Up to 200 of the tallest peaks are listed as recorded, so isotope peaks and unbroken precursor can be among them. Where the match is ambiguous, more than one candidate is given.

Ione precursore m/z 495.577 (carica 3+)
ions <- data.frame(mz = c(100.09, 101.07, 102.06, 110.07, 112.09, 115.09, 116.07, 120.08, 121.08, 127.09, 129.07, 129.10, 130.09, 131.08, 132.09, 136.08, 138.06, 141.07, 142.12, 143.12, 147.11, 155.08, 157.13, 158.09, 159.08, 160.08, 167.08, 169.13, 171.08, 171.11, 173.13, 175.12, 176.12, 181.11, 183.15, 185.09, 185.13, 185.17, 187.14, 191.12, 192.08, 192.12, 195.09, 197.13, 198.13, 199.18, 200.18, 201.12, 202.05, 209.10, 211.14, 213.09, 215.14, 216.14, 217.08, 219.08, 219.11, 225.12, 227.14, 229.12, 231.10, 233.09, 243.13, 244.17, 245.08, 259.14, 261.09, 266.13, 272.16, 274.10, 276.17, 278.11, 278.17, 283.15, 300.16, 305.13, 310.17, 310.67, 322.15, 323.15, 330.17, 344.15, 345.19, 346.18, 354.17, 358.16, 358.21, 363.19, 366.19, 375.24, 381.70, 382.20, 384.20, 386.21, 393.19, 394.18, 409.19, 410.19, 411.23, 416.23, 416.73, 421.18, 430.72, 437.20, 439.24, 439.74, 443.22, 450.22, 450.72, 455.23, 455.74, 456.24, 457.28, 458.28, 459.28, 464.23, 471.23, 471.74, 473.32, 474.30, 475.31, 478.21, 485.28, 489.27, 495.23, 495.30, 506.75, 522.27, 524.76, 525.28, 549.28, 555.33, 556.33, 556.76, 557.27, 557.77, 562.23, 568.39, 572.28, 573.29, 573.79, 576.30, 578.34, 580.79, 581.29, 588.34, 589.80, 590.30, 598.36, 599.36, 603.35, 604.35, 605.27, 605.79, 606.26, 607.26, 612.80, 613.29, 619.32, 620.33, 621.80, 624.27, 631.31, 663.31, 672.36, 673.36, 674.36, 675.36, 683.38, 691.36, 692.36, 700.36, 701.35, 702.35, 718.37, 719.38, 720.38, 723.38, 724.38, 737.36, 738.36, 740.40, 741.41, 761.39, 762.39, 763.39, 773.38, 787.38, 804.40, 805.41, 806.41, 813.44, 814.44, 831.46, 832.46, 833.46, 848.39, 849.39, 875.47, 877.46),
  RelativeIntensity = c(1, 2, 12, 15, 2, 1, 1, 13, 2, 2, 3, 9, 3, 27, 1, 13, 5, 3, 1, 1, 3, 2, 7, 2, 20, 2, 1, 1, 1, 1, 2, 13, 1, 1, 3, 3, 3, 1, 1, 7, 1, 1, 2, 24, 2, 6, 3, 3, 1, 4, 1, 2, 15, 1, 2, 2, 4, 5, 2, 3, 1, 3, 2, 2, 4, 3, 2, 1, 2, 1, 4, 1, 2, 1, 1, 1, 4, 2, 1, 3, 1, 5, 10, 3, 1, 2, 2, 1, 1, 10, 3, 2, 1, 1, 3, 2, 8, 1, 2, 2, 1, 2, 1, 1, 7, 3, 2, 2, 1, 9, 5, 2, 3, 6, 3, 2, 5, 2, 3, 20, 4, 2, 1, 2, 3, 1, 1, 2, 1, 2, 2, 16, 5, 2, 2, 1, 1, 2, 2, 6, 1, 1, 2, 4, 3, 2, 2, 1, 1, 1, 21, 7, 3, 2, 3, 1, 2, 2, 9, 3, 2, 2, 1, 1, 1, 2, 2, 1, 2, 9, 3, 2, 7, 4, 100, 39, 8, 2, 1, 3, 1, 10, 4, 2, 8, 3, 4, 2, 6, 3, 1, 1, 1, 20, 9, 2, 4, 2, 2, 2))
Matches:
* ELETAHGQPLSM(+15.99)R (99%)
Theoretical neutral mass: 1483.7089 Da
Share of listed intensity explained: 23%
Cleavages seen: 9 of 12
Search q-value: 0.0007
From protein: Kinesin heavy chain 73, isoform E (Khc-73, A0A0B4KFR5)
Protein's organism: Drosophila melanogaster
Precursor neutral mass: 1483.709 Da
Assignments: 555.33 (y5-CH4SO), 215.14 (a2), 110.07 (imm(H)), 175.12 (y1), 102.06 (a1), 345.19 (y3-CH4SO), 740.40 (y7-CH4SO), 619.32 (y5), 409.19 (y3), 439.24 (y8-CH4SO²⁺), 573.29 (b11-H2O²⁺), 804.40 (y7), 471.23 (y8²⁺), 225.12 (b2-H2O), 556.33 (y5-CH4SO iso1), 848.39 (b8-H2O), 741.41 (y7-CH4SO iso1), 310.17 (y5²⁺), 805.41 (y7 iso1), 620.33 (y5 iso1), 439.74 (y8-CH4SO²⁺ iso1), 612.80 (y11-H2O²⁺), 849.39 (b8-H2O iso1), 621.80 (y11²⁺), 589.80 (y11-CH4SO²⁺), 522.27 (y4), 101.07 (imm(Q)), 243.13 (b2), 158.09 (y1-NH3), 877.46 (y8-CH4SO), 613.29 (y11-H2O²⁺ iso1), 278.17 (y5-CH4SO²⁺), 471.74 (y8²⁺ iso1), 787.38 (y7-NH3), 112.09 (imm(R-NH3)), 683.38 (y6-CH4SO), 590.30 (y11-CH4SO²⁺ iso1), 573.79 (b11-H2O²⁺ iso1), 216.14 (a2 iso1), 663.31 (b6-H2O), 410.19 (y3 iso1), 176.12 (y1 iso1), 354.17 (b3-H2O), 506.75 (y9²⁺), 322.15 (y2)

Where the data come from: This one is from Drosophila melanogaster. Proteins were subjected to digestion with trypsin. The instrument in this experiment was Q Exactive; ions were fragmented by HCD.